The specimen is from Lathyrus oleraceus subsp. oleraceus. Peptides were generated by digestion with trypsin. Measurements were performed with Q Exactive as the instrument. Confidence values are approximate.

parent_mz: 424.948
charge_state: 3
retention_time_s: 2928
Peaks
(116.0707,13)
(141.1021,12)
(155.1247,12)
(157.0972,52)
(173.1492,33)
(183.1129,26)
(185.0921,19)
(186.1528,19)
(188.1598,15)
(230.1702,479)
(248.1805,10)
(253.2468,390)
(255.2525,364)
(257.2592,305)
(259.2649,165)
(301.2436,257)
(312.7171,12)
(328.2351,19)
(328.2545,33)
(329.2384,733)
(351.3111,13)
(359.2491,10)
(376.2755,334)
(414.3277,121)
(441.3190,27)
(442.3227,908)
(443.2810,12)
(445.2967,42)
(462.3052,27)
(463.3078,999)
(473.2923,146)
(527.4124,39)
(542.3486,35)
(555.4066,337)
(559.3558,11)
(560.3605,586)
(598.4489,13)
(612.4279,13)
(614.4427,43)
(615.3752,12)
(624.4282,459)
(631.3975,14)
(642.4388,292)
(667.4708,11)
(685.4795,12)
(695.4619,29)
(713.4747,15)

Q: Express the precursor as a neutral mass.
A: 1271.822 Da, i.e. (m/z − 1.00728) × 3.

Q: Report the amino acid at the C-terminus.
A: Lysine (K).

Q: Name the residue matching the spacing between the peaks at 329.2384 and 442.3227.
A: Gap of 113.0843 observed, consistent with residue mass 113.0841 for leucine or isoleucine (L/I).

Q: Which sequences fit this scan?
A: (tmt)-VIISAPSK(tmt) - 99%

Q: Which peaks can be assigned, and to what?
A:
- y2, 463.3078
- b2, 442.3227
- b1, 329.2384
- y3, 560.3605
- tag ion, 230.1702
- b4-H2O, 624.4282
- b3, 555.4066
- y1, 376.2755
- b4, 642.4388
- a1, 301.2436
- a2, 414.3277
- int(PS-CO), 157.0972
- a4, 614.4427
- y2-H2O, 445.2967
- a3, 527.4124
- y3-H2O, 542.3486
- b5-H2O, 695.4619
- int(PS), 185.0921
- b5, 713.4747
- y4, 631.3975
- a5, 685.4795
- y1-NH3, 359.2491

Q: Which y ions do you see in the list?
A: y1, y2, y3 and y4.

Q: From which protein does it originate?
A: Glyceraldehyde-3-phosphate dehydrogenase, cytosolic (GAPC1, P34922, Pisum sativum), residues 122 to 129 (other genes whose proteins hold it: 3).

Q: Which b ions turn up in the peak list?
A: b1, b2, b3, b4 and b5.